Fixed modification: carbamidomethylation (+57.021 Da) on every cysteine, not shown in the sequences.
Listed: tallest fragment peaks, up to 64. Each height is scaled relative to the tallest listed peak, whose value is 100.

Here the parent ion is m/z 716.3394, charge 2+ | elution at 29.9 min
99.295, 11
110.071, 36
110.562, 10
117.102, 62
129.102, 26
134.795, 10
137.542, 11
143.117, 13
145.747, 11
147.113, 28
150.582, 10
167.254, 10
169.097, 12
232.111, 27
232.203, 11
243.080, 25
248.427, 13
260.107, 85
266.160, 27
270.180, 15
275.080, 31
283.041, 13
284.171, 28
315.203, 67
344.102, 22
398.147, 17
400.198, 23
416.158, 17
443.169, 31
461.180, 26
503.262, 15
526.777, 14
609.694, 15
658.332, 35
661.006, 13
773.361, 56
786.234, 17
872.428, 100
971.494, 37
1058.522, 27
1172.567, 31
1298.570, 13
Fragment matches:
* 872.428 = y7
* 260.107 = b2
* 773.361 = y6
* 971.494 = y8
* 110.071 = immonium H
* 658.332 = y5
* 443.169 = b4-H2O
* 275.080 = CN internal
* 1172.567 = y10
* 284.171 = y2
* 147.113 = y1
* 232.111 = a2
* 1058.522 = y9
* 266.160 = y2-H2O
* 129.102 = y1-H2O
* 461.180 = b4
Rank 1: VCNSVVDTCLHK
Posterior probability: 99%
Elemental formula: C58H98N18O20S2
Calculated monoisotopic mass: 1430.6646 Da
Explained intensity: 57%
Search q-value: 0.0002
Protein: Protein phosphatase 1B (ppm1bb, A0A671YX04)
Location: 266-277
Organism: Sparus aurata
Precursor neutral mass: 1430.664 Da
Order not fixed by the main ion series: V1-C2, T8-L10

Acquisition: The sample derives from Sparus aurata. The sample: material: liver; trial: net handling; time: 45 days. The digest was prepared with trypsin. MS used: Q Exactive.